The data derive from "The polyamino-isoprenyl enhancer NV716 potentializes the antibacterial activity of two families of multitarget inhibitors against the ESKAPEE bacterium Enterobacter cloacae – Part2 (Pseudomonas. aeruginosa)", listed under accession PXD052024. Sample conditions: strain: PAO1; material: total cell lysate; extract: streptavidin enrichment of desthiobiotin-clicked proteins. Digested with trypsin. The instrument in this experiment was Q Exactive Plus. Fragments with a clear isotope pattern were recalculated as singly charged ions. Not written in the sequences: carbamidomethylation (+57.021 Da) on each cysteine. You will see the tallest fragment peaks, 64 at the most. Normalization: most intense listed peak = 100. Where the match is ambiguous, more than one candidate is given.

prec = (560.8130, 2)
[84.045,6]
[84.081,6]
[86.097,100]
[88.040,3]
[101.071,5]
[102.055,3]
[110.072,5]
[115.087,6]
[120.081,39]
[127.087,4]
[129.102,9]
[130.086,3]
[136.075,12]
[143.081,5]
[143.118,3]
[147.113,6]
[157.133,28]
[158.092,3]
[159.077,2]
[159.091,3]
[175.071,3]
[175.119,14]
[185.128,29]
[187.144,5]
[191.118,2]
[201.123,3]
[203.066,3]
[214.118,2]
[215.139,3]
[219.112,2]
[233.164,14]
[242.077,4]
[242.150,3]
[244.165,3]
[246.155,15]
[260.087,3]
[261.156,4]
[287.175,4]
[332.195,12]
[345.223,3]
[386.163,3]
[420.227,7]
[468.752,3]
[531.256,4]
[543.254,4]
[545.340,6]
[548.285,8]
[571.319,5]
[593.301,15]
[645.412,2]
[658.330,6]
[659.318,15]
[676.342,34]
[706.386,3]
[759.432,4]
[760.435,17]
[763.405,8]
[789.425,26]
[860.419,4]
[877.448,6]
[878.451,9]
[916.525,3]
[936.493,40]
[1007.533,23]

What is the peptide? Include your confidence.
IAFIQQCLK
Estimated confidence: very strong
Competing matches: none in contention

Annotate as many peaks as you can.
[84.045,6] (imm Q-17)
[84.081,6] (imm K-17)
[86.097,100] (imm L/I)
[88.040,3] (unknown)
[101.071,5] (imm Q)
[102.055,3] (unknown)
[110.072,5] (unknown)
[115.087,6] (unknown)
[120.081,39] (imm F)
[127.087,4] (unknown)
[129.102,9] (y1-18)
[130.086,3] (y1-17)
[136.075,12] (unknown)
[143.081,5] (unknown)
[143.118,3] (unknown)
[147.113,6] (y1)
[157.133,28] (a2)
[158.092,3] (unknown)
[159.077,2] (unknown)
[159.091,3] (unknown)
[175.071,3] (unknown)
[175.119,14] (unknown)
[185.128,29] (b2)
[187.144,5] (unknown)
[191.118,2] (internal AF-28)
[201.123,3] (unknown)
[203.066,3] (unknown)
[214.118,2] (unknown)
[215.139,3] (unknown)
[219.112,2] (internal AF)
[233.164,14] (unknown)
[242.077,4] (unknown)
[242.150,3] (internal IQ)
[244.165,3] (unknown)
[246.155,15] (unknown)
[260.087,3] (unknown)
[261.156,4] (unknown)
[287.175,4] (unknown)
[332.195,12] (b3)
[345.223,3] (unknown)
[386.163,3] (unknown)
[420.227,7] (y3)
[468.752,3] (y7^2)
[531.256,4] (y4-17)
[543.254,4] (unknown)
[545.340,6] (unknown)
[548.285,8] (y4)
[571.319,5] (unknown)
[593.301,15] (unknown)
[645.412,2] (unknown)
[658.330,6] (unknown)
[659.318,15] (y5-17)
[676.342,34] (y5)
[706.386,3] (unknown)
[759.432,4] (unknown)
[760.435,17] (unknown)
[763.405,8] (unknown)
[789.425,26] (y6)
[860.419,4] (unknown)
[877.448,6] (unknown)
[878.451,9] (unknown)
[916.525,3] (unknown)
[936.493,40] (y7)
[1007.533,23] (y8)

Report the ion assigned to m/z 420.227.
m/z 420.227, ion y3, the last 3 residues (CLK), charge 1+.